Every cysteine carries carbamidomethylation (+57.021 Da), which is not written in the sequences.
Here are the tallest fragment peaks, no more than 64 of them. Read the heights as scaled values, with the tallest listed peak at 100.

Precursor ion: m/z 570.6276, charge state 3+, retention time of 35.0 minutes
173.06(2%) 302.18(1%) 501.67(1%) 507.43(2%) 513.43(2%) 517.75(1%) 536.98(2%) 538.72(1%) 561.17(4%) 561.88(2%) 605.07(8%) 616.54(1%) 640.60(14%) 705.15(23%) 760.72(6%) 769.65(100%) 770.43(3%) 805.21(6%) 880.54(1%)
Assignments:
- 173.06: b(2)
- 302.18: b(3)
- 507.43: y(13)-18^3
- 605.07: y(10)^2
- 640.60: y(11)^2
- 705.15: y(12)^2
- 769.65: y(13)^2
- 805.21: y(14)^2
Matches:
#1 TAEEASSYIRDVIQK (prob. 0.99)
PTMs: none
Theoretical neutral mass: 1708.8632 Da
Precursor error: -1.3 ppm
Explained intensity: 86%
Bond coverage: 5 of 14
Protein's organism: Bacillus subtilis
Precursor neutral mass: 1708.861 Da
Order not fixed by the main ion series: S6-K15

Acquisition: The origin of the sample is Bacillus subtilis subsp. subtilis str. 168. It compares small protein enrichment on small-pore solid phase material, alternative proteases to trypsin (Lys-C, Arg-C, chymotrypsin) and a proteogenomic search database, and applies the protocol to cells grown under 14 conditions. Sample conditions: strain: 168 trp+; material: cells (intracellular proteins); extract: Lys-C digest; method: LTQ Orbitrap Elite, CID. Proteins were digested with trypsin. Acquired with CID fragmentation. Fragment masses are of low resolution, good to about 0.5 m/z.